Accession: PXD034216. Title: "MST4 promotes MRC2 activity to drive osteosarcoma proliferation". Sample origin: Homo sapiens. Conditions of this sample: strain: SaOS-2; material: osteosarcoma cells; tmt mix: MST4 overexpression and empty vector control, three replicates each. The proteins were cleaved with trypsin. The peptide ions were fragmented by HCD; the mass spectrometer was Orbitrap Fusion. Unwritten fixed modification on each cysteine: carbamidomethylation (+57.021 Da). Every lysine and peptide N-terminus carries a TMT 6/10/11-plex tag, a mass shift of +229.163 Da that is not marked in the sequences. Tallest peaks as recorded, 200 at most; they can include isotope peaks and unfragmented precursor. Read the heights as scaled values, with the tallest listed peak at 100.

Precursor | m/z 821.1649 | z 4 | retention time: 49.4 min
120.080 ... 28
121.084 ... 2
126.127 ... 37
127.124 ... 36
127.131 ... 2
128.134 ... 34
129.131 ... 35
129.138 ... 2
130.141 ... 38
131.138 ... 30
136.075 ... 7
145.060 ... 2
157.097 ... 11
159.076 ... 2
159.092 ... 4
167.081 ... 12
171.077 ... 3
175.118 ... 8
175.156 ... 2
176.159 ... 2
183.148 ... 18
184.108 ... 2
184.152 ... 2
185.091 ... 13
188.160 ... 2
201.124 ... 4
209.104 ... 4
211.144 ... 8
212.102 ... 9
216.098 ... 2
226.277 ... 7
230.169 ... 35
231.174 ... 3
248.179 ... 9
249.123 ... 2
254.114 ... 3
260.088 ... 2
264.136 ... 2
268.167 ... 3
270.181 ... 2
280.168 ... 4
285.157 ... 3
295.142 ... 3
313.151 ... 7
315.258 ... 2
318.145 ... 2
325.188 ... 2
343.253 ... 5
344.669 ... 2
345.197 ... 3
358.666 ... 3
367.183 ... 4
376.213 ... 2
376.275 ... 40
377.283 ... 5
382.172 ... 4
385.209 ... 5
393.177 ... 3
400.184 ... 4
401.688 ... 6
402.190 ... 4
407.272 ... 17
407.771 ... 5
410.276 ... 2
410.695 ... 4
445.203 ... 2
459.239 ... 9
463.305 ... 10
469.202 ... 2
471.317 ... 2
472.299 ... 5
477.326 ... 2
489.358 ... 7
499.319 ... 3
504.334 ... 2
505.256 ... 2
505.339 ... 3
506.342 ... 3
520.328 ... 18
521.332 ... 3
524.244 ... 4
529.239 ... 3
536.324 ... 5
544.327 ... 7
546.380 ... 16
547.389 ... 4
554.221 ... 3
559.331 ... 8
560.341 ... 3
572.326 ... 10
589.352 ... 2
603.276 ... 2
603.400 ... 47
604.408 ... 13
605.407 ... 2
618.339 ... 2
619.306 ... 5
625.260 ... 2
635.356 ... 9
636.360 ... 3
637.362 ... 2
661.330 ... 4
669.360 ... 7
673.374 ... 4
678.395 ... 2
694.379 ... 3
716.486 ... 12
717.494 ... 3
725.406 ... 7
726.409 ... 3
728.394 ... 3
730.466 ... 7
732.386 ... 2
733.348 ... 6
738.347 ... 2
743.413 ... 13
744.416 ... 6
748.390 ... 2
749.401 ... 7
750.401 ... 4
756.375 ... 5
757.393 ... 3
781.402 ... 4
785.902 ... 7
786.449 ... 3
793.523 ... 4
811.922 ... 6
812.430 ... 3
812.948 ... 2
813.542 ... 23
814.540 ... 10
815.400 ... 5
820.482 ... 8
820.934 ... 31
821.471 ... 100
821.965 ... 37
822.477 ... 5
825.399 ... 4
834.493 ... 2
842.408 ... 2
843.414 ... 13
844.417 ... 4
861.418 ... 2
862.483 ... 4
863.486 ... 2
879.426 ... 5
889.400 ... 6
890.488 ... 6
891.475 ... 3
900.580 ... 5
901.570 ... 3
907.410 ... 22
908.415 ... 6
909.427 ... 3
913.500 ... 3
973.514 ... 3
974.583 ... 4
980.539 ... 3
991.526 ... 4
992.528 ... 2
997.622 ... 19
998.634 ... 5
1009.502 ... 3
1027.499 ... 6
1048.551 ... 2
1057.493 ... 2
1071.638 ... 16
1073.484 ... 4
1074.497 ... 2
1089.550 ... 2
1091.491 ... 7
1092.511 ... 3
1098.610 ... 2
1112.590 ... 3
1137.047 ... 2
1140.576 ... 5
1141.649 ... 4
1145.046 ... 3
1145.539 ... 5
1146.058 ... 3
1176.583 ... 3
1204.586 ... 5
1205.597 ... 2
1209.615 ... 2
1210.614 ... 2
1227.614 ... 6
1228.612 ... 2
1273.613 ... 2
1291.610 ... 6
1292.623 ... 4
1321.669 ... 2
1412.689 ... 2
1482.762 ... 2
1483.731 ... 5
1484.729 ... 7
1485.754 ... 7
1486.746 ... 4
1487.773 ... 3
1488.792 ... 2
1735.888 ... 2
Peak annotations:
376.28 y(1) +K
489.36 y(2) +I
546.38 y(3) +G
603.40 y(4) +G
716.49 y(5) +L
813.54 y(6) +P
407.27 y(6)^2
997.62 y(8) +PS
499.32 y(8)^2
619.31 b(3) +M[Oxidation]QN
733.35 b(4) +N
907.41 b(6) +SS
1091.49 b(8) +PS
1204.59 b(9) +I
1291.61 b(10) +S
843.41 b(6)-CH4SO
889.40 b(6)-H2O
1027.50 b(8)-CH4SO
1073.48 b(8)-H2O
1140.58 b(9)-CH4SO
1227.61 b(10)-CH4SO
1273.61 b(10)-H2O
1176.58 a(9)
260.09 SDG internal
268.17 PLG internal
295.14 PNT-H2O internal
313.15 PNT internal
325.19 PLGG internal
385.21 SPSI internal
400.18 SPNT internal
120.08 immonium F
230.17 tag ion
126.13 tag reporter
127.12 tag reporter
127.13 tag reporter
128.13 tag reporter
129.13 tag reporter
129.14 tag reporter
130.14 tag reporter
131.14 tag reporter
121.08 immonium F 13C
231.17 tag ion 13C
407.77 y(6)^2 13C
547.39 y(3) 13C
604.41 y(4) 13C
605.41 y(4) 13C2
717.49 y(5) 13C
814.54 y(6) 13C
844.42 b(6)-CH4SO 13C
908.42 b(6) 13C
998.63 y(8) 13C
1074.50 b(8)-H2O 13C
1205.60 b(9) 13C
1228.61 b(10)-CH4SO 13C
1292.62 b(10) 13C
Best match: M[Oxidation]QNNSSPSISPNTSFTSDGSPSPLGGIK (prob. 99%)
Modified residues: oxidation on M1 | Formula: C133[13C]8H227N35[15N]2O50S | Precursor mass error: +0.5 ppm | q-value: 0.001 | Residues the ladder does not order: M1-N3, P7-S8, P11-S20, P21-S22